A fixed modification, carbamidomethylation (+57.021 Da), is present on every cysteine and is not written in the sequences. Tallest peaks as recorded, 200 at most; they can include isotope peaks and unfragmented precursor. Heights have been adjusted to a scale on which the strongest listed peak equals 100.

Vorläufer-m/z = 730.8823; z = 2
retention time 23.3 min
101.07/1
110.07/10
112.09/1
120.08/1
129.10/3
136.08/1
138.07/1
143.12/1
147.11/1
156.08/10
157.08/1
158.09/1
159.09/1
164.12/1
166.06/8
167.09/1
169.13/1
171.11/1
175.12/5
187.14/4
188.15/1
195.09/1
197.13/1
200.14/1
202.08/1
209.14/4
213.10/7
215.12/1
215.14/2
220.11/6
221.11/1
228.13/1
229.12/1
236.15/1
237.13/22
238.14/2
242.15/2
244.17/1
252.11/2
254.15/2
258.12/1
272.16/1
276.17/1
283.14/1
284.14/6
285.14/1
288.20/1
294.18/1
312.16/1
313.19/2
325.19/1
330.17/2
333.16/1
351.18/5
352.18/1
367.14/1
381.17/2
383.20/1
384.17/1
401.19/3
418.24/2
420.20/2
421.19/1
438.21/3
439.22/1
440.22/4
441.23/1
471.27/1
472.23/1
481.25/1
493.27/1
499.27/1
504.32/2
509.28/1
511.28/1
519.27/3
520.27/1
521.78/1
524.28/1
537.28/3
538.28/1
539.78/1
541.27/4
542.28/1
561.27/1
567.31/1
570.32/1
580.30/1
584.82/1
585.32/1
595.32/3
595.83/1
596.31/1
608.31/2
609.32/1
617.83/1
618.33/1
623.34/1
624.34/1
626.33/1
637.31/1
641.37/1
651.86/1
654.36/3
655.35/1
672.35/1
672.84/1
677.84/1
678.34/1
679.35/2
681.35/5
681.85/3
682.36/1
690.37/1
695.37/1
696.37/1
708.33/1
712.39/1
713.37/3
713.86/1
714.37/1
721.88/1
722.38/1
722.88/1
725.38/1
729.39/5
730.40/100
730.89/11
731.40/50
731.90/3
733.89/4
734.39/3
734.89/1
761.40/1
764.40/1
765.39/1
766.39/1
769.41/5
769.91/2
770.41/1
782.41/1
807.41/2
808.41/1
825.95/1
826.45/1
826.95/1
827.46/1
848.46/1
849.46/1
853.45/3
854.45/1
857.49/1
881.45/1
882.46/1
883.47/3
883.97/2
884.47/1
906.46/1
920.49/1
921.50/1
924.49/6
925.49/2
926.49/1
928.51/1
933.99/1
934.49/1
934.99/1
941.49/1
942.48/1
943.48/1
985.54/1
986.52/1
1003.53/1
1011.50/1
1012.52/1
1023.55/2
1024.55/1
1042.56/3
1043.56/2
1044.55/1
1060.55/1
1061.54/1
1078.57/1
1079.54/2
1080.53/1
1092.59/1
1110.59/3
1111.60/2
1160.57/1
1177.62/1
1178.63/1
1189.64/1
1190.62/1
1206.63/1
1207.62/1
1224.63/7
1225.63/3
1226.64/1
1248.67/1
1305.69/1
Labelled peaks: 237.13 -> b_2, 156.08 -> y_1, 110.07 -> imm(H), 1224.63 -> y_13, 213.10 -> y_2, 284.14 -> y_3, 924.49 -> y_10, 681.35 -> y_14^2+, 351.18 -> b_3, 187.14 -> LT-28 internal, 541.27 -> y_6, 440.22 -> y_5, 209.14 -> a_2, 519.27 -> b_5-18, 438.21 -> b_4, 1225.63 -> y_13 iso1, 853.45 -> y_9, 681.85 -> y_14^2+ iso1, 654.36 -> y_7, 1110.59 -> y_12, 537.28 -> b_5, 215.14 -> LT internal, 420.20 -> b_4-18, 313.19 -> AQL internal, 925.49 -> y_10 iso1, 242.15 -> QL internal, 252.11 -> HN internal, 608.31 -> b_6, 254.15 -> LTG-18 internal, 1023.55 -> y_11, 807.41 -> b_8, 679.35 -> b_7, 238.14 -> b_2 iso1, 1111.60 -> y_12 iso1, 101.07 -> imm(Q), 920.49 -> b_9, 1207.62 -> y_13-17, 722.38 -> parent-18^2+ iso1, 782.41 -> y_8, 721.88 -> parent-18^2+, 1177.62 -> b_12, 1078.57 -> b_11, 509.28 -> a_5, 285.14 -> y_3 iso1, 272.16 -> LTG internal, 542.28 -> y_6 iso1, 228.13 -> GVA internal, 195.09 -> y_2-18, 765.39 -> y_8-17, 1024.55 -> y_11 iso1, 672.84 -> y_14-17^2+, 1206.63 -> y_13-18, 854.45 -> y_9 iso1, 1226.64 -> y_13 iso2, 383.20 -> y_4, 441.23 -> y_5 iso1, 808.41 -> b_8 iso1, 682.36 -> y_14^2+ iso2, 333.16 -> b_3-18, 197.13 -> LT-18 internal, 171.11 -> VA internal, 1061.54 -> b_11-17, 609.32 -> b_6 iso1, 722.88 -> parent-18^2+ iso2, 1305.69 -> b_14, 188.15 -> LT-28 internal iso1, 926.49 -> y_10 iso2, 538.28 -> b_5 iso1, 143.12 -> VA-28 internal, 352.18 -> b_3 iso1, 1060.55 -> b_11-18, 1092.59 -> y_12-18, 764.40 -> y_8-18, 672.35 -> y_14-18^2+, 1178.63 -> b_12 iso1, 421.19 -> b_4-17, 520.27 -> b_5-18 iso1, 138.07 -> y_1-18, 1248.67 -> b_13, 511.28 -> b_10^2+, 539.78 -> b_11^2+, 157.08 -> y_1 iso1, 202.08 -> NS internal, 1003.53 -> b_10-18, 766.39 -> y_8-17 iso1
Suggested sequence: VHNSVAAQLTGVAGH - high, 99%
Chemical formula: C62H101N21O20
Calculated mass: 1459.7532 Da
Mass error: -2.1 ppm
Bond coverage: 14 of 14
Source protein: Zinc finger CCHC domain-containing protein 3 (ZCCHC3, Q9NUD5)
Organism: Homo sapiens

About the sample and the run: Source organism: Homo sapiens. Conditions of this sample: run type: fraction series; strain: Hep3B; material: cells; health: hepatocellular carcinoma; method: Q Exactive, data-dependent LC-MS/MS; fraction: fraction 9. Fragmentation method: HCD.